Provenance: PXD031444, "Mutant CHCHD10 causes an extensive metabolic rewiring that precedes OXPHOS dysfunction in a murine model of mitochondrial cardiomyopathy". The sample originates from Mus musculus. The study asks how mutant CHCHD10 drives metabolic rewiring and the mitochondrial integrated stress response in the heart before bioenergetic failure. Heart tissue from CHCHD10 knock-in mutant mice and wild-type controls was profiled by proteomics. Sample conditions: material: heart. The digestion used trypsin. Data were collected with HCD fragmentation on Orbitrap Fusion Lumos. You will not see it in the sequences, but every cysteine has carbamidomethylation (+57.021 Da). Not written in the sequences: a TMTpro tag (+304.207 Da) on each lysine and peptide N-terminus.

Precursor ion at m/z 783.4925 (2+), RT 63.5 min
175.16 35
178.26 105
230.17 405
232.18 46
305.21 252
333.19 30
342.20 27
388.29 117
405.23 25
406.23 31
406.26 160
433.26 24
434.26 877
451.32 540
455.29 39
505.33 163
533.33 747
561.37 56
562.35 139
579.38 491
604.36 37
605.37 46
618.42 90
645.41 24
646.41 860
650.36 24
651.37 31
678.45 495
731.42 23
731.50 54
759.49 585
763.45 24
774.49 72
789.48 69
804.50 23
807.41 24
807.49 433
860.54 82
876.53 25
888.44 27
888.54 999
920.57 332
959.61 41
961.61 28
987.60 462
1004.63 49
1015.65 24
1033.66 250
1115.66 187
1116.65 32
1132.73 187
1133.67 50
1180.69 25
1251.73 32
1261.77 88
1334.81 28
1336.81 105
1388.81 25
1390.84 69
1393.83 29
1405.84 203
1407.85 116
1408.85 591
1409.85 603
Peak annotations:
ion	m/z
y1+ +K	451.32
y2+ +Q	579.38
y3+ +V	678.45
y4+ +E	807.49
y5+ +L	920.57
y6+ +L	1033.66
y7+ +V	1132.73
b1+ +E	434.26
b2+ +V	533.33
b3+ +L	646.41
b4+ +L	759.49
b5+ +E	888.54
b6+ +V	987.60
b7+ +Q	1115.66
y2-H2O+	561.37
y2-NH3+	562.35
y4-H2O+	789.48
y6-H2O+	1015.65
a1+	406.26
a2+	505.33
a3+	618.42
a4+	731.50
a5+	860.54
a6+	959.61
precursor-H2O++	774.49
int. LEV	342.20
int. VLLE	455.29
intact tag	305.21
Proposed sequence: EVLLEVQK, confident
PTMs: only the fixed ones
Chemical formula: C59[13C]14H126N12[15N]4O20
Error: +1.2 ppm
Share of listed intensity explained: 73%
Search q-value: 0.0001
Neutral mass: 1564.970 Da
Order not shown by the fragments: none